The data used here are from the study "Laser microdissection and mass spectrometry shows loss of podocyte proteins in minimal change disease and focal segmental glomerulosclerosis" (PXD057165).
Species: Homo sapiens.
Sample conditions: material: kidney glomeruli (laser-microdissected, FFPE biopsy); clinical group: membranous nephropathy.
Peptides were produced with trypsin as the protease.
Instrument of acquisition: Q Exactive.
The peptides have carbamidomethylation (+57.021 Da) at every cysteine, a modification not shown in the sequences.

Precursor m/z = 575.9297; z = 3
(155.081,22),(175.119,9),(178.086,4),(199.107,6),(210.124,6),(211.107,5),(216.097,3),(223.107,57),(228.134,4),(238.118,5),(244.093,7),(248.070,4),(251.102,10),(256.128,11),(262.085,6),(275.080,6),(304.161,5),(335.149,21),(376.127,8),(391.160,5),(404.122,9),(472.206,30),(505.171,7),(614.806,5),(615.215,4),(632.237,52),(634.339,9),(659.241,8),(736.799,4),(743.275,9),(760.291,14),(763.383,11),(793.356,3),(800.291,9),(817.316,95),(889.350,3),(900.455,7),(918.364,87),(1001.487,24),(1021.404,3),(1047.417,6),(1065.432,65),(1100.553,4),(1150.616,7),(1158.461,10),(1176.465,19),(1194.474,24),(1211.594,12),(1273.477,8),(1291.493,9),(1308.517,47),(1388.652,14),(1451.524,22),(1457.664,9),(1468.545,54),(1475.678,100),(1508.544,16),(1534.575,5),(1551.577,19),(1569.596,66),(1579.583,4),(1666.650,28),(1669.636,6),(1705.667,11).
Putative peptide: SYSCQVTHEGSTVE(me)K
Confidence in the match: 0.60
Also possible: SYSCQVTHEGSTVEK(me) (prob. 0.25)
Positional isomers that this scan does not fully resolve.
Observed mass: 1724.767 Da
Peak annotations under the best match: 1475.678 (y13), 223.107 (a2), 1001.487 (y9), 1388.652 (y12), 1211.594 (y11-NH3), 763.383 (y7), 251.102 (b2), 1457.664 (y13-H2O), 634.339 (y6), 376.127 (int SCQ), 614.806 (y11++), 1100.553 (y10)